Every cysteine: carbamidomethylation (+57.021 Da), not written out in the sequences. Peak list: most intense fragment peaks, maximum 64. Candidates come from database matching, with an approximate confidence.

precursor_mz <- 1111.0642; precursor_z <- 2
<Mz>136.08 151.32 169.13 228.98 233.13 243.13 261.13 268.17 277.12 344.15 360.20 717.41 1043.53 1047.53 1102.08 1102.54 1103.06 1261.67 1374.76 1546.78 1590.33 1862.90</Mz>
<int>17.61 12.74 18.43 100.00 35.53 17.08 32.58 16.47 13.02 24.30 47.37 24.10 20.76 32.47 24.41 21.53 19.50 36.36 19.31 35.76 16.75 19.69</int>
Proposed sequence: M[Oxidation]LVDSLGDITITNDGATILDK
Est. probability: 45%
Alternative assignments: M[Oxidation]LVDSLGDITITNDGATLLDK [45%]
I/L variants: identical fragment masses.
Observed mass: 2220.114 Da
Peak labels under the best match: a2 = 233.13; b2 = 261.13; b3 = 360.20; y7 = 717.41; y10 = 1047.53; parent-NH3++ = 1102.54; y12 = 1261.67; y13 = 1374.76; y15 = 1546.78

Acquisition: The sample: organism: Metallosphaera javensis; material: whole cells; treatment: none (host monoculture). Enzymatic digestion was performed using trypsin. Precursors were fragmented using HCD; instrument: Orbitrap Exploris 480.